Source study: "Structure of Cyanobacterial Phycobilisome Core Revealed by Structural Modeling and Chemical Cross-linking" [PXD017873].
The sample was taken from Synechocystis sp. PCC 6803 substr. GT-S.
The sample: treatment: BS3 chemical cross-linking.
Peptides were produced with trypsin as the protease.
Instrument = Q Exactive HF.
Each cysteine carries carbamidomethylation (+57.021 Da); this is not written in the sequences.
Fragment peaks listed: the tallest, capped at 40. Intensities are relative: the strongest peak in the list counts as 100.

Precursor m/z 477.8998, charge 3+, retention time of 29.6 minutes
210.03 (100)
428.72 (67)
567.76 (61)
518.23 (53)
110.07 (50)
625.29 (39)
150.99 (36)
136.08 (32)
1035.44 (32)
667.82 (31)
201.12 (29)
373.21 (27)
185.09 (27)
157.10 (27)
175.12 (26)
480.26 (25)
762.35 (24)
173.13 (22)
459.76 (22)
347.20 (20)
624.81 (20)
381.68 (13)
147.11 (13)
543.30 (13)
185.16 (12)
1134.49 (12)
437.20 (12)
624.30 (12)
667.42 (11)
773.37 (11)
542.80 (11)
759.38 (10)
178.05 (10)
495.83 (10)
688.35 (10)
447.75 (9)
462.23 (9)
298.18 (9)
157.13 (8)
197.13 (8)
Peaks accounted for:
imm H	110.07
imm Y	136.08
a2	157.10
int SI-CO	173.13
y1	175.12
b2	185.09
int SI	201.12
b3	298.18
y3	347.20
y6++	381.68
y7-H2O++	437.20
y4	462.23
y9++	518.23
y10++	567.76
y11++	624.30
y5	625.29
y12++	667.82
y6	762.35
y9	1035.44
Match: PSIVGSEHYDTAR (firm)
Modifications: none
Formula: C61H94N18O22
Calculated monoisotopic mass: 1430.6790 Da
Share of listed intensity explained: 54%
Backbone bonds with an ion: 9 of 12
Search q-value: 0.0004
Protein: ATP synthase subunit beta (atpD, P26527)
Protein's organism: Synechocystis sp.
Termini: one end was not made by the enzyme
Residues the ladder does not order: G5-E7, T11-A12